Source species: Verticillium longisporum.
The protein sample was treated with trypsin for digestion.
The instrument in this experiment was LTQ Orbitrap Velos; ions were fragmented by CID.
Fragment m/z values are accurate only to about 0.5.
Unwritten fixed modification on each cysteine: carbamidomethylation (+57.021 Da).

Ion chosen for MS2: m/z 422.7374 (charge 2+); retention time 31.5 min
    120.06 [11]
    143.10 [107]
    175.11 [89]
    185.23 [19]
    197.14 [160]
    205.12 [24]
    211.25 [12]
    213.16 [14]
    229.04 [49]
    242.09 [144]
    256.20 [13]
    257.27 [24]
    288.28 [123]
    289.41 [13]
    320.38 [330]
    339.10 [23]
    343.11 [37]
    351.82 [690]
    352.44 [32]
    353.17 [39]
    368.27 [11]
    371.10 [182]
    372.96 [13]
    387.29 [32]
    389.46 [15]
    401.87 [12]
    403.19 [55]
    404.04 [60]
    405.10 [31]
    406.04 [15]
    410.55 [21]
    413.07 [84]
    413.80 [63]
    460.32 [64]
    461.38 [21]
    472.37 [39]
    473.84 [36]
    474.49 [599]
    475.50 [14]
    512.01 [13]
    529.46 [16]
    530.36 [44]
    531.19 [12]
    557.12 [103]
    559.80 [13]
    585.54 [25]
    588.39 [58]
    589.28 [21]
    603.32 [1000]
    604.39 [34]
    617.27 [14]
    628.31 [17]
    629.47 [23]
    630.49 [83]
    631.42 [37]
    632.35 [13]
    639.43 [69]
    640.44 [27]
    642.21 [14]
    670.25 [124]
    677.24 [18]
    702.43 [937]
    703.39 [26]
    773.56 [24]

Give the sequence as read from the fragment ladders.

The 2+ precursor ion, m/z 422.7374, has neutral mass 843.460 Da.

y ladder (C-terminus first), start = water + proton (19.018):
y1 175.11: +156.09 = R
y2 288.28: +113.17 = L/I
y3 474.49: +186.21 = W
y4 603.32: +128.83 = E
y5 702.43: +99.11 = V
y6 773.56: +71.13 = A
Subtract the last y ion from the whole peptide (MH+): 70.91 = A

For the b series, read from the N-terminus and start from a proton (1.007):
b2 143.10: +142.09 = a mass that would fit A + A
b3 242.09: +98.99 = V
b4 371.10: +129.01 = E
b5 557.12: +186.02 = W
b6 670.25: +113.13 = L/I
MH+ less water exceeds the last b ion by 156.21, corresponding to R

AAVEWIR is the matched peptide, and its calculated mass is 843.460 Da. These steps cannot tell L from I.

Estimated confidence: confident
Peak labels:
175.11: y1
288.28: y2
474.49: y3
603.32: y4
702.43: y5
351.82: y5²⁺
773.56: y6
387.29: y6²⁺
143.10: b2
242.09: b3
371.10: b4
557.12: b5
670.25: b6
353.17: b4-H2O
413.80: p-H2O²⁺
475.50: y3 M+1
604.39: y4 M+1
703.39: y5 M+1